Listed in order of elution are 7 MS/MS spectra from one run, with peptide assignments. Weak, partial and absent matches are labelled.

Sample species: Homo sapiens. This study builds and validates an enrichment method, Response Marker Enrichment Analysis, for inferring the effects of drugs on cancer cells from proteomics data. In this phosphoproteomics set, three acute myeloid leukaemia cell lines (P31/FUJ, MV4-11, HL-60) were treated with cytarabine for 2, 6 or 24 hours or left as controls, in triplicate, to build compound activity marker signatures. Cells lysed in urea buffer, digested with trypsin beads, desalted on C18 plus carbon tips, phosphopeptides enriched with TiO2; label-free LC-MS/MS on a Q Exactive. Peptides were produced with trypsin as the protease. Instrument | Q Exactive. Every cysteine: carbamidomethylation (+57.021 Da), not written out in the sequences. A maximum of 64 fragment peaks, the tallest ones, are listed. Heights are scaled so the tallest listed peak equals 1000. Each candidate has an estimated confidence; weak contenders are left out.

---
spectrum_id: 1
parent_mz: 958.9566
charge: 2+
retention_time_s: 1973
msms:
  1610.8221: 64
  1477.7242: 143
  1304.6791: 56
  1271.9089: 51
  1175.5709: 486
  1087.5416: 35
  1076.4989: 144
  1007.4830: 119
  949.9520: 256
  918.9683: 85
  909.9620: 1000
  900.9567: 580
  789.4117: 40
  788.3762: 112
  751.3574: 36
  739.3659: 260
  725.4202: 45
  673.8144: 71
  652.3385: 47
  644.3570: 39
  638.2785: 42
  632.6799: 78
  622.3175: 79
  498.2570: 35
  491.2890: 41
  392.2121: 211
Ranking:
* ELVSSKVS[Phospho]GAQEMVSSAK | 0.99
Mass error: +1.3 ppm
Bond coverage: 6 of 17
Observed mass: 1915.899 Da
Peak annotations:
- 392.2121: y4
- 491.2890: y5
- 498.2570: b5-H2O
- 622.3175: y6
- 644.3570: b6
- 652.3385: y13-H3PO4^2
- 725.4202: b7-H2O
- 739.3659: y15-H3PO4^2
- 751.3574: y7
- 909.9620: p-H3PO4^2
- 949.9520: p-H2O^2
- 1007.4830: y10
- 1076.4989: y11-H3PO4
- 1175.5709: y12-H3PO4
- 1477.7242: y15-H3PO4

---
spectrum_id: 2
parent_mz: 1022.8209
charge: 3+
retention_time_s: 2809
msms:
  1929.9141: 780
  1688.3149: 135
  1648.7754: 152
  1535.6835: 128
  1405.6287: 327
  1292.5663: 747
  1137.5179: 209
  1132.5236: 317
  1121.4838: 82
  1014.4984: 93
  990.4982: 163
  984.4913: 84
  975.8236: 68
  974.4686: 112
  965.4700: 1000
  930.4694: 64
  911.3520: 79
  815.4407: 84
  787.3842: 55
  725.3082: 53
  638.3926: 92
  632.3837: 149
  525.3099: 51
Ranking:
* KTS[Phospho]EDQAAILPGKLELCSDDQGSLSPAR | 0.55
* KT[Phospho]SEDQAAILPGKLELCSDDQGSLSPAR | 0.35
The doubt is over which residue is modified.
Observed mass: 3065.441 Da
Peak annotations for the first candidate:
- 525.3099: y5-H2O
- 815.4407: y8
- 911.3520: b8
- 930.4694: y9
- 965.4700: y18^2
- 1132.5236: y11
- 1137.5179: b10
- 1292.5663: y12
- 1405.6287: y13
- 1929.9141: y18

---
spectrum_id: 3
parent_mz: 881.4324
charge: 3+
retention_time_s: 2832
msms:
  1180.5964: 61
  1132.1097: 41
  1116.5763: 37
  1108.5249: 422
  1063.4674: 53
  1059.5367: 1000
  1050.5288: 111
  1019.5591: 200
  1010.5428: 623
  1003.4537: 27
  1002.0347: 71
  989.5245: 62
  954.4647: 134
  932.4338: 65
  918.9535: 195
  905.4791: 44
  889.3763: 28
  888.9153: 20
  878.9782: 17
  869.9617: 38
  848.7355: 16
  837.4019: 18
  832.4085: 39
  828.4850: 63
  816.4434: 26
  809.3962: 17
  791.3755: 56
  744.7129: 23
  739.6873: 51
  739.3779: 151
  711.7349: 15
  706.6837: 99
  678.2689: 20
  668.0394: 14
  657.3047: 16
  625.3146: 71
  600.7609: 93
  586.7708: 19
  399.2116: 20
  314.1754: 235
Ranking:
* ALELPLAASSIPRPRT[Phospho]PS[Phospho]PESHR | 0.55
* ALELPLAASS[Phospho]IPRPRTPS[Phospho]PESHR | 0.10
* ALELPLAASS[Phospho]IPRPRT[Phospho]PSPESHR | 0.10
* ALELPLAAS[Phospho]SIPRPRTPS[Phospho]PESHR | 0.05
The doubt is over which residue is modified.
Observed mass: 2641.275 Da
Peak annotations for the first candidate:
- 314.1754: b3
- 399.2116: y3
- 625.3146: y5
- 791.3755: y7-H3PO4
- 828.4850: b16-H3PO4^2
- 888.9153: y14^2
- 889.3763: y7
- 918.9535: y16-H3PO4^2
- 932.4338: y15^2
- 954.4647: y17-H3PO4^2
- 1003.4537: y17^2
- 1059.5367: y19-H3PO4^2
- 1108.5249: y19^2
- 1180.5964: y21-H3PO4^2

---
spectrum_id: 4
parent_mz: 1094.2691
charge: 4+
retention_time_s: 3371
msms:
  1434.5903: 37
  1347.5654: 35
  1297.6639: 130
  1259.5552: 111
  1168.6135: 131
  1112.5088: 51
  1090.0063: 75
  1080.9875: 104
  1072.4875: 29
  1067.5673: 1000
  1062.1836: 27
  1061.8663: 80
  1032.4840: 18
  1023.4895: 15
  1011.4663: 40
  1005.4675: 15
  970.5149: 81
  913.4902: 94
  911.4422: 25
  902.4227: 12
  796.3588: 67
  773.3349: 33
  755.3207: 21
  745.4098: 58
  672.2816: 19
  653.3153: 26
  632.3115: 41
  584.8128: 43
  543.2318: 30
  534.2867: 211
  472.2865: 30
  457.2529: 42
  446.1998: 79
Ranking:
* WS[Phospho]VEVIPQQTEEKSDPVPFQIINNYFSIGVDAS[Phospho]IAHR | 0.15
* WSVEVIPQQTEEKS[Phospho]DPVPFQIINNYFSIGVDAS[Phospho]IAHR | 0.15
* WSVEVIPQQTEEKSDPVPFQIINNYFS[Phospho]IGVDAS[Phospho]IAHR | 0.10
* WSVEVIPQQT[Phospho]EEKSDPVPFQIINNYFSIGVDAS[Phospho]IAHR | 0.05
The doubt is over which residue is modified.
Observed mass: 4373.047 Da
Peak annotations for the first candidate:
- 1005.4675: y9
- 1090.0063: p-NH3^4

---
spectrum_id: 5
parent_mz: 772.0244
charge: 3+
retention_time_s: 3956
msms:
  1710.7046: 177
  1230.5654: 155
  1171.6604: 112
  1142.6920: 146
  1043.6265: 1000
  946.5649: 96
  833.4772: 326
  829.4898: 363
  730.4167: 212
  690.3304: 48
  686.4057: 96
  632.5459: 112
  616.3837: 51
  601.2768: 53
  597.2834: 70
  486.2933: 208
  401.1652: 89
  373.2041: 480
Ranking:
* IEEAMDGSET[Phospho]PQLFTVLPEK | 0.75
* IEEAMDGS[Phospho]ETPQLFTVLPEK | 0.15
The doubt is over which residue is modified.
Observed mass: 2313.051 Da
Peak annotations for the first candidate:
- 373.2041: y3
- 486.2933: y4
- 686.4057: y6
- 833.4772: y7
- 946.5649: y8
- 1171.6604: y10

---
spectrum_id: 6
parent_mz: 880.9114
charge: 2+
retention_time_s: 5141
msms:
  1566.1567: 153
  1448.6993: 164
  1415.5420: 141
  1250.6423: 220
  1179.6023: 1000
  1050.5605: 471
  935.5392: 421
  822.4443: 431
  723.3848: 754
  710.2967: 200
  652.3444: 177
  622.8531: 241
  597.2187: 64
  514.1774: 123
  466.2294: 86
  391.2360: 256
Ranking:
* ITS[Phospho]EAEDLVANFFPK | 0.80
* IT[Phospho]SEAEDLVANFFPK | 0.15
The doubt is over which residue is modified.
Observed mass: 1759.808 Da
Peak annotations for the first candidate:
- 391.2360: y3
- 652.3444: y5
- 723.3848: y6
- 822.4443: y7
- 935.5392: y8
- 1050.5605: y9
- 1179.6023: y10
- 1250.6423: y11
- 1448.6993: y13-H3PO4

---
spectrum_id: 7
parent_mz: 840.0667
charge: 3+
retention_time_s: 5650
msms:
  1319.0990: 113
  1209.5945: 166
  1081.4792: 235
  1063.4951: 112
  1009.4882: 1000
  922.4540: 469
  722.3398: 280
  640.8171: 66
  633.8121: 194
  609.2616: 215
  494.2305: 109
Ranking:
* EKVS[Phospho]SIDLEIDSLSSLLDDMTK | 0.45
* EKVSS[Phospho]IDLEIDSLSSLLDDMTK | 0.45
The doubt is over which residue is modified.
Observed mass: 2517.178 Da
Peak annotations for the first candidate:
- 494.2305: y4
- 609.2616: y5
- 722.3398: y6
- 922.4540: y8
- 1009.4882: y9
- 1081.4792: b9
- 1209.5945: y11